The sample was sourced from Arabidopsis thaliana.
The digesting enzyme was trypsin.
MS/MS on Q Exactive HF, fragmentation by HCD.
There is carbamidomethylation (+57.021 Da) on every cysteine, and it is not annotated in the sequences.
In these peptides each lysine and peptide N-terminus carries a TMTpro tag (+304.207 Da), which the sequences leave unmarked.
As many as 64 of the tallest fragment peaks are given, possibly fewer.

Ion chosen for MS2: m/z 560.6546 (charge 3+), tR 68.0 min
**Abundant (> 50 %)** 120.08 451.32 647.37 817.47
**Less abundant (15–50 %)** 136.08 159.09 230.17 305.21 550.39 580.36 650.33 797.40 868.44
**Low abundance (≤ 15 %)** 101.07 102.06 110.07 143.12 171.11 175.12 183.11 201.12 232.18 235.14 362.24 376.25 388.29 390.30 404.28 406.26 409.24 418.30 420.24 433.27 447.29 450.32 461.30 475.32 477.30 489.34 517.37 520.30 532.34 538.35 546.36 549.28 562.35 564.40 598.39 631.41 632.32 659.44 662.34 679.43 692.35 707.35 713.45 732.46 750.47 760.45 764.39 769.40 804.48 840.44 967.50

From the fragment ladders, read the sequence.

The precursor is at m/z 560.6546, its charge is 3+, and its neutral mass is 1678.942 Da.

The y ions, taken from the C-terminus, build up from water plus a proton (19.018):
y1 451.32: +432.30 = K(+304.21)
y2 550.39: +99.07 = V
y3 713.45: +163.06 = Y
From the final y ion to the full peptide (MH+): 966.50 = a gap that this step does not resolve

b fragments, read from the N-terminus, starting with one proton (1.007):
b1 420.24: +419.23 = D with the terminal +304.21
b2 549.28: +129.04 = E
b3 650.33: +101.05 = T
b4 797.40: +147.07 = F
b5 868.44: +71.04 = A
b6 967.50: +99.06 = V
MH+ less water exceeds the last b ion by 694.44, corresponding to a gap that this step does not resolve

This spectrum was matched to DETFAVYVK, which has a computed mass of 1678.943 Da.

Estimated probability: 99%
Identified fragments: 451.32 (y1+); 120.08 (immonium F); 136.08 (immonium Y); 868.44 (b5+); 650.33 (b3+); 550.39 (y2+); 797.40 (b4+); 305.21 (tag ion); 632.32 (b3-H2O+); 143.12 (int. AV-CO); 713.45 (y3+); 102.06 (immonium E); 420.24 (b1+); 171.11 (int. AV); 549.28 (b2+); 967.50 (b6+); 769.40 (a4+); 840.44 (a5+)
Probably co-isolated: GAVDLGIAVEK (3+), giving 433.27 (b2+); 532.34 (b3+); 580.36 (y2+); 647.37 (b4+); 679.43 (y3+); 750.47 (y4+); 760.45 (b5+); 817.47 (b6+)